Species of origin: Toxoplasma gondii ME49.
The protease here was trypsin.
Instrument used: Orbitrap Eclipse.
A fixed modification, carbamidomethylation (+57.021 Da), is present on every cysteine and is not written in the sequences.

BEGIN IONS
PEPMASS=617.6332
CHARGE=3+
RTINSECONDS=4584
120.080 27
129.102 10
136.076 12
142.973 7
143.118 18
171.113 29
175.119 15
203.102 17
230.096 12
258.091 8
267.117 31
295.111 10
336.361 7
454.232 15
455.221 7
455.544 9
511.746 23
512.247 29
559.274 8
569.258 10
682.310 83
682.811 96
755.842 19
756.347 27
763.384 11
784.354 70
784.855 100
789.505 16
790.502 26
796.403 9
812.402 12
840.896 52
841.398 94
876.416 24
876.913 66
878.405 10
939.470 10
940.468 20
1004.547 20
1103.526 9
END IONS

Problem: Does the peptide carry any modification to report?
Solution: No, nothing to report.

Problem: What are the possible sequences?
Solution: VALGFPEDDRTWMSAR
ID confidence: 99%

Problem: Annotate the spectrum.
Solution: 175.119: y1 +R | 454.232: y7++ | 511.746: y8++ +D | 569.258: y9++ +D | 682.310: y11++ +PE | 755.842: y12++ +F | 784.354: y13++ +G | 840.896: y14++ +L | 876.416: y15++ +A | 171.113: b2 +VA | 143.118: a2 | 120.080: F immonium | 512.247: y8++ isotope | 682.811: y11++ isotope | 756.347: y12++ isotope | 784.855: y13++ isotope | 841.398: y14++ isotope

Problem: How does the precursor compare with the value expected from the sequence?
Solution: The error is -0.2 ppm relative to the theoretical m/z of 617.6333.

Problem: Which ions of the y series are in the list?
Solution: y1, y7, y8, y9, y11, y12, y13, y14 and y15.

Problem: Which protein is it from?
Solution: Cysteine repeat modular protein B (TGRH88_015880, A0A7J6KC99), residues 2317 to 2332.